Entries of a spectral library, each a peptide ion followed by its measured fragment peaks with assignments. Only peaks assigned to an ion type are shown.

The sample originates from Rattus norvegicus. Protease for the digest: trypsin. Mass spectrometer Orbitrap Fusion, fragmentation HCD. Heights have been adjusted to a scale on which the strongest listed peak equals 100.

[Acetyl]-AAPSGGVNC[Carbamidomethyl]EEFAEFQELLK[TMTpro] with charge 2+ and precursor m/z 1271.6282
120.081	4	F immonium
157.097	4	a2
167.081	6	b2-H2O
185.092	8	b2
224.103	11	int. PSG-H2O
242.113	5	int. PSG
299.135	41	int. PSGG
305.214	20	whole tag
348.155	4	int. EFA
398.203	21	int. PSGGV
404.123	6	int. NC[Carbamidomethyl]E
408.187	5	b5-H2O
419.123	9	int. C[Carbamidomethyl]EE
451.320	100	y1
483.219	10	b6
495.220	10	int. FAEF
512.246	15	int. PSGGVN
533.165	8	int. NC[Carbamidomethyl]EE
564.404	44	y2
677.488	33	y3
806.530	21	y4
917.562	5	y5-NH3
934.588	11	y5
1081.658	17	y6
1210.700	10	y7
1281.737	8	y8
Estimated probability: 0.99

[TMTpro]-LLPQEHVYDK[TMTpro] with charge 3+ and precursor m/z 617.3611
136.076	3	Y immonium
209.140	12	int. HV-CO
226.119	15	int. PQ
237.134	6	int. HV
239.114	3	int. EH-CO
249.098	9	int. EH-H2O
258.108	2	int. QE
267.109	10	int. EH
305.214	17	whole tag
355.161	15	int. PQE
366.177	3	int. EHV
390.303	12	a1
418.298	56	b1
451.320	39	y1
492.220	10	int. PQEH
503.388	5	a2
511.801	11	b6^2+
531.382	100	b2
566.347	17	y2
591.289	4	int. PQEHV
728.498	3	a4
729.410	35	y3
756.494	16	b4
828.479	10	y4
857.542	5	a5
885.536	31	b5
965.539	3	y5
Estimated probability: 0.99

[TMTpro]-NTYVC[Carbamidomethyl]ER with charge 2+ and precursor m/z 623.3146
136.076	23	Y immonium
158.092	14	y1-NH3
175.119	100	y1
287.135	9	y2-NH3
304.161	14	y2
305.214	13	whole tag
364.187	7	int. TYV
419.257	21	b1
447.165	36	y3-NH3
464.191	13	y3
492.310	6	a2
502.294	8	b2-H2O
520.305	46	b2
546.234	7	y4-NH3
563.260	10	y4
614.308	6	parent-H2O^2+
614.801	8	parent-NH3^2+
655.372	11	a3
665.358	8	b3-H2O
683.368	54	b3
726.324	14	y5
754.442	6	a4
782.435	31	b4
827.371	20	y6
Estimated probability: 0.99

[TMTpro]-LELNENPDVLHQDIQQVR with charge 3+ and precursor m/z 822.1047
158.092	12	y1-NH3
175.119	36	y1
185.092	11	int. PD-CO
212.103	9	int. NP
213.087	71	int. PD
226.082	17	int. NE-H2O
228.134	11	int. LN
244.093	21	int. NE
251.150	16	int. LH
266.125	14	int. HQ
274.187	8	y2
305.214	33	whole tag
312.155	21	int. PDV
339.166	9	int. ELN-H2O
357.177	9	int. ELN
381.151	11	int. HQD
390.303	17	a1
402.246	10	y3
418.298	56	b1
494.236	11	int. LHQD
512.270	14	y8^2+
519.346	9	a2
530.304	21	y4
547.341	100	b2
632.430	7	a3
643.389	99	y5
660.425	51	b3
758.415	50	y6
774.468	49	b4
868.462	7	y7-H2O
869.445	13	y7-NH3
886.474	77	y7
903.510	41	b5
1000.524	10	b6-NH3
1006.505	8	y8-NH3
1017.554	52	b6
1023.533	74	y8
1136.617	39	y9
1229.633	14	b8
1235.684	20	y10
1350.715	8	y11
1447.763	24	y12
Estimated probability: 0.99

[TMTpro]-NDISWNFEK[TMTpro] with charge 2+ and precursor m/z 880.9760
120.081	30	F immonium
305.214	34	whole tag
419.257	16	b1
451.320	100	y1
534.284	66	b2
562.351	16	y2-H2O
580.362	80	y2
647.367	23	b3
716.389	7	b4-H2O
727.430	16	y3
734.399	19	b4
841.473	13	y4
892.482	7	a5
920.478	7	b5
1027.550	8	y5
1034.519	13	b6
1114.579	10	y6
1227.666	7	y7
1310.626	6	b8
Estimated probability: 0.99

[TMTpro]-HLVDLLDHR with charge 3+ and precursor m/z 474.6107
157.108	2	y1-H2O
158.092	2	y1-NH3
175.119	26	y1
185.165	4	int. LV-CO
201.123	5	int. DL-CO
213.160	1	int. LV
215.103	1	int. VD
221.640	27	b1^2+
225.098	2	int. DH-CO
229.119	2	int. DL
253.093	5	int. DH
278.182	10	b2^2+
294.167	6	y2-H2O
295.151	6	y2-NH3
305.214	10	whole tag
312.178	82	y2
327.716	3	b3^2+
328.187	3	int. LVD
342.201	1	int. DLL
366.177	1	int. LDH
385.230	25	b4^2+
410.178	1	y3-NH3
414.278	21	a1
427.204	4	y3
441.270	3	int. LVDL
442.273	100	b1
527.361	3	a2
540.288	6	y4
555.357	12	b2
653.372	10	y5
750.388	1	y6-H2O
768.398	15	y6
769.451	4	b4
867.467	6	y7
Estimated probability: 0.99